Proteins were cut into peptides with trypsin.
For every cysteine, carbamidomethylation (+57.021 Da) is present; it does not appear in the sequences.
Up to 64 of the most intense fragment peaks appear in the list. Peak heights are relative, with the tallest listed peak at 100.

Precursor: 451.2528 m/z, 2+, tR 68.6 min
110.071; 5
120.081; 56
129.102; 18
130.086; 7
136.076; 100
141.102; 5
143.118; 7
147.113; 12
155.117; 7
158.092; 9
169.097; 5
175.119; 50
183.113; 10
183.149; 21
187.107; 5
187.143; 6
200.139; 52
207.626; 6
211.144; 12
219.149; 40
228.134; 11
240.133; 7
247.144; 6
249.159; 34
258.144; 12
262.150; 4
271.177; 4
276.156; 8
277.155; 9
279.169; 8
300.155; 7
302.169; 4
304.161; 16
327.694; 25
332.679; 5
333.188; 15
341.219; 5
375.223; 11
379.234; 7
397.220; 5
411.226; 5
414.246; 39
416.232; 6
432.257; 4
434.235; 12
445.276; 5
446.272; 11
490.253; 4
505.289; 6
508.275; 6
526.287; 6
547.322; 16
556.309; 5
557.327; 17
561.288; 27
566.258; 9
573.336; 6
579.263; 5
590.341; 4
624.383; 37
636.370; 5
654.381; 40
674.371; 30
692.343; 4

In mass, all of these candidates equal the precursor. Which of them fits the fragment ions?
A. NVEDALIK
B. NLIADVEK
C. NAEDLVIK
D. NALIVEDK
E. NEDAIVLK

Candidate B.

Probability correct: 99%
Peak annotations:
y1: 147.113
y2: 276.156
y3: 375.223
y4: 490.253
y5: 561.288
y6: 674.371
b2: 228.134
b3: 341.219
y1-H2O: 129.102
y1-NH3: 130.086
y2-H2O: 258.144
a2: 200.139